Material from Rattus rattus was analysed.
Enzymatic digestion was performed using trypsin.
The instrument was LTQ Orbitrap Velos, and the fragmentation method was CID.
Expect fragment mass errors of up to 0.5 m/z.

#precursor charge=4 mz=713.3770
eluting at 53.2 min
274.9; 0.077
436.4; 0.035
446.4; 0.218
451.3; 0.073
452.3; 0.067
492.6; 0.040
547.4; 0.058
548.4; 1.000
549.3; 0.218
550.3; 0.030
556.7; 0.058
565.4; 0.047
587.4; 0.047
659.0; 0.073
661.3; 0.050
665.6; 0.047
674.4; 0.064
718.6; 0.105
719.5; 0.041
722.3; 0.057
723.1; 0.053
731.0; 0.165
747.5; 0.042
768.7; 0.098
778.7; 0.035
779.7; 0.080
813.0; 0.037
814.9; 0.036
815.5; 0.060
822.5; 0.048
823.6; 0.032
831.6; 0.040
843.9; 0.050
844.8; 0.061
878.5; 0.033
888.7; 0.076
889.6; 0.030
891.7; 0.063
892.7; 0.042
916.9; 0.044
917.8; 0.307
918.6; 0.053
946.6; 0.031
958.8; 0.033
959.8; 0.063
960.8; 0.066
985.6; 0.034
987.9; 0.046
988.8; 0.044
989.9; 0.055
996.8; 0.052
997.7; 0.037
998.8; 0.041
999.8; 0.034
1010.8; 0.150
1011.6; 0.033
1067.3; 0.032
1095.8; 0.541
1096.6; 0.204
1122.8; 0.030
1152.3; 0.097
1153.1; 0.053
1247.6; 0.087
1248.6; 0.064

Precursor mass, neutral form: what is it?
From (m/z − 1.00728) × 4 we get 2849.479 Da.

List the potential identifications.
[iTRAQ8plex]-HTDNVIQW[Dioxidation]LNAM[Oxidation]DEIGLPK[iTRAQ8plex] (85%)

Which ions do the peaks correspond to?
451.3 -> y(1), 548.4 -> y(2), 718.6 -> y(4), 831.6 -> y(5), 960.8 -> y(6), 779.7 -> b(10)^2+, 814.9 -> b(11)^2+, 888.7 -> b(12)^2+, 1010.8 -> b(14)^2+, 1067.3 -> b(15)^2+, 1095.8 -> b(16)^2+, 1152.3 -> b(17)^2+, 549.3 -> y(2) M+1, 719.5 -> y(4) M+1

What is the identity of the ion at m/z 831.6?
For m/z 831.6, the assignment is y(5): the last 5 residues (IGLPK), charge 1+.